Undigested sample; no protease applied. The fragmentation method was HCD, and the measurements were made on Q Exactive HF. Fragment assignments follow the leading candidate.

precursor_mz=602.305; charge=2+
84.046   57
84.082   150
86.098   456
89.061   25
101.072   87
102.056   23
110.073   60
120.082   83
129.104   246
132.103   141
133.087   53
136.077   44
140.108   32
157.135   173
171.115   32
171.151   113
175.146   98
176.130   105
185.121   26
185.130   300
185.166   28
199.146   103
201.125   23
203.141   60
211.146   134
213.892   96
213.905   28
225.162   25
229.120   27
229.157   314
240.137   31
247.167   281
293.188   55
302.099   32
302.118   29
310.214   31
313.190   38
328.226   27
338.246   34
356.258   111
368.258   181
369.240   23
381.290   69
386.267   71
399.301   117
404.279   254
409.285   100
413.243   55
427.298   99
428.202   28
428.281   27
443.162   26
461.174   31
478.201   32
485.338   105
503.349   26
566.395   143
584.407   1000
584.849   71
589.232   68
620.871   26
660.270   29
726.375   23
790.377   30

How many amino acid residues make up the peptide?
A total of 11 residues.

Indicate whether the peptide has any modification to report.
Yes, it has oxidation on M8.

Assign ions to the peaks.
[(86.10, "L/I immonium"), (185.13, "b2"), (157.14, "a2"), (132.10, "y1"), (101.07, "Q immonium"), (203.14, "y2"), (84.05, "Q-NH3 immonium"), (413.24, "b4"), (313.19, "y3-H2O"), (726.38, "b7")]

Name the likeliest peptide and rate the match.
IALDPDTM(ox)QAL
Match probability: 99%

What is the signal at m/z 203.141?
m/z 203.141 is identified as y2, representing the last 2 residues (AL), charge 1+.

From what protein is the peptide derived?
Glutamine and serine-rich protein 1 (QSER1, Q2KHR3), residues 1559 to 1569.